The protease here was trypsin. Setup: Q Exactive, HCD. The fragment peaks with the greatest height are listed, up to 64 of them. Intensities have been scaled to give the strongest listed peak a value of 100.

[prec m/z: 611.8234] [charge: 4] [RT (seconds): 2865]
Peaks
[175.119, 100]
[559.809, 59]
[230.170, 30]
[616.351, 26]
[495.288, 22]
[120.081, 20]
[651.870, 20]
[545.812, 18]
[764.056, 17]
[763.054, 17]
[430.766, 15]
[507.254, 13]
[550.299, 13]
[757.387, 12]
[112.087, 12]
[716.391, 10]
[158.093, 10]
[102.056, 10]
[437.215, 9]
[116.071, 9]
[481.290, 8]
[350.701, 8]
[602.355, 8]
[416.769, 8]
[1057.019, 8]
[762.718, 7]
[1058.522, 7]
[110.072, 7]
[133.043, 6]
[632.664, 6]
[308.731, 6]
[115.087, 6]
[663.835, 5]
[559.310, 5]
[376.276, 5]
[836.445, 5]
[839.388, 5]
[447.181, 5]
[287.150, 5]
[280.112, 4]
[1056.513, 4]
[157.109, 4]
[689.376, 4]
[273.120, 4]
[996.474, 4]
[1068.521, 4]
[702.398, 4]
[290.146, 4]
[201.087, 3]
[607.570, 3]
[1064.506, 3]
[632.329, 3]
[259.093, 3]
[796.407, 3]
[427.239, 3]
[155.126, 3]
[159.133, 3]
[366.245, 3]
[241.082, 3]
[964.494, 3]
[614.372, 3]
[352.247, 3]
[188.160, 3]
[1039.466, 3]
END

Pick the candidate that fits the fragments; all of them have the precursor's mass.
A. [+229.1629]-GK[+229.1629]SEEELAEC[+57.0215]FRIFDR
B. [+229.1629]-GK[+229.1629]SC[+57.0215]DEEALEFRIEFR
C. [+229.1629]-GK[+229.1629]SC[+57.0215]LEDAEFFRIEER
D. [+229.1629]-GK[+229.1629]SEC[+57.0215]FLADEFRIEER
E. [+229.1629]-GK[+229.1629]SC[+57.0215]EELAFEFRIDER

A
Counting the matched b and y ions gives 17 for A, 3 for B, 4 for C, 5 for D and 4 for E.

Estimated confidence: very strong
Fragment ions: [(102.06, "imm(E)"), (112.09, "imm(R-NH3)"), (120.08, "imm(F)"), (133.04, "imm(C(cam))"), (157.11, "y_1-H2O"), (158.09, "y_1-NH3"), (175.12, "y_1"), (201.09, "int. AE"), (230.17, "cleaved tag"), (241.08, "int. EE-H2O"), (259.09, "int. EE"), (273.12, "y_2-NH3"), (290.15, "y_2"), (366.25, "b_3 2+"), (427.24, "y_6 2+"), (430.77, "b_4 2+"), (437.22, "y_3"), (495.29, "b_5 2+"), (507.25, "y_7 2+"), (550.30, "y_4"), (559.81, "b_6 2+"), (607.57, "p-NH3 4+"), (616.35, "b_7 2+"), (632.33, "b_12 3+"), (632.66, "b_12 3+ M+1"), (651.87, "b_8 2+"), (663.84, "y_10 2+"), (689.38, "y_5-NH3"), (716.39, "b_9 2+"), (757.39, "b_15 3+"), (796.41, "b_10 2+"), (836.45, "y_6-NH3"), (996.47, "y_7-NH3")]